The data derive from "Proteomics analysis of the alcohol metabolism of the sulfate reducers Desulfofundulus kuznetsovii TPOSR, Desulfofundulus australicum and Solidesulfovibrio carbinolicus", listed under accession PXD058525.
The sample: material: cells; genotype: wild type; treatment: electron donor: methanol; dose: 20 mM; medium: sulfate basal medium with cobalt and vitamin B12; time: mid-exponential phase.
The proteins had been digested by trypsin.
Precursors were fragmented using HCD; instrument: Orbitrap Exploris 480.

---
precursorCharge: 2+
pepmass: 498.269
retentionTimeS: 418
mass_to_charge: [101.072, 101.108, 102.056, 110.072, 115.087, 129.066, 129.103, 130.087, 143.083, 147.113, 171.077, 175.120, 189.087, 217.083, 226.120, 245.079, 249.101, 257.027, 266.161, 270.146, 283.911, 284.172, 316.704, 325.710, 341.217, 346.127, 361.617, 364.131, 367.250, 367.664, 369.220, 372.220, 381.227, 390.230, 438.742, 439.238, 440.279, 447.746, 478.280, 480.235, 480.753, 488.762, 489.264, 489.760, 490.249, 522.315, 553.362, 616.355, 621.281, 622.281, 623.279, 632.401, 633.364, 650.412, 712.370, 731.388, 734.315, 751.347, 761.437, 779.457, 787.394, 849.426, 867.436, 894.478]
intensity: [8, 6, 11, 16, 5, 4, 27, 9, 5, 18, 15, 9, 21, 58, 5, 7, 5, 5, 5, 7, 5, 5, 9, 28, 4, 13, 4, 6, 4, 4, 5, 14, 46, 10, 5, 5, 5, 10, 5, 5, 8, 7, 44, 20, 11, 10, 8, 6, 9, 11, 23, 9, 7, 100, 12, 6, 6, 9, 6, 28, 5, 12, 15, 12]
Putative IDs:
  TDEPLRHK, firm, 99%
Modified residues: none | Calculated mass: 994.5196 Da | Share of listed intensity explained: 67%
Peak assignments:
imm(K): 101.11
imm(E): 102.06
imm(H): 110.07
y1-18: 129.10
y1-17: 130.09
y1: 147.11
a2: 189.09
b2: 217.08
int. DE: 245.08
y2-18: 266.16
y2: 284.17
y5(2+): 325.71
b3: 346.13
int. PLR: 367.25
y6-18(2+): 381.23
y6(2+): 390.23
y7-18(2+): 438.74
y7-17(2+): 439.24
y3: 440.28
y7(2+): 447.75
p-18(2+): 489.26
p-17(2+): 489.76
y4: 553.36
y5: 650.41
b6: 712.37
y6-18: 761.44
y6: 779.46
b7: 849.43
y7: 894.48